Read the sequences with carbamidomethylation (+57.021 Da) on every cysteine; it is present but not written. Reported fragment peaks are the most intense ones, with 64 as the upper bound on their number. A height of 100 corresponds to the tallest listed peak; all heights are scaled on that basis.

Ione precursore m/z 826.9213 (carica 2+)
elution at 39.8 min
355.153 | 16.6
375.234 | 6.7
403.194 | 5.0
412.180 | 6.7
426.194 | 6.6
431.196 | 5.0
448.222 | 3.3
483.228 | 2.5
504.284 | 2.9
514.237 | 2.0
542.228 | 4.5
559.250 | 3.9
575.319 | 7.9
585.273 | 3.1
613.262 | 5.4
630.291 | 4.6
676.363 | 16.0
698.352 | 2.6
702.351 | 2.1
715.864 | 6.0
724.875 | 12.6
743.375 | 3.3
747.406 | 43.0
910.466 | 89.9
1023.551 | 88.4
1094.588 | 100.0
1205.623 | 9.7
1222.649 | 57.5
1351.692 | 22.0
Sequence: FGPEQALYATAESLR
Conf.: 99%
Not ruled out: none close
Elemental formula: C74H113N19O24
Theoretical neutral mass: 1651.8206 Da
Error: +4.5 ppm
Explained intensity: 91%
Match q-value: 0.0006
Precursor neutral mass: 1651.828 Da
Order not shown by the fragments: F1-G2, S13-R15
Fragment ions: 375.234 is y3; 431.196 is b4; 504.284 is y4; 542.228 is b5-NH3; 559.250 is b5; 575.319 is y5; 613.262 is b6-NH3; 630.291 is b6; 676.363 is y6; 702.351 is PEQALY internal; 715.864 is y13-H2O^2; 724.875 is y13^2; 743.375 is b7; 747.406 is y7; 910.466 is y8; 1023.551 is y9; 1094.588 is y10; 1205.623 is y11-NH3; 1222.649 is y11; 1351.692 is y12

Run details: Source organism: Arabidopsis thaliana. Sample details: strain: Col-0; time: 2.5 weeks growth; medium: soil, 16 hour photoperiod. Protease: trypsin. Instrument for these spectra: Q Exactive.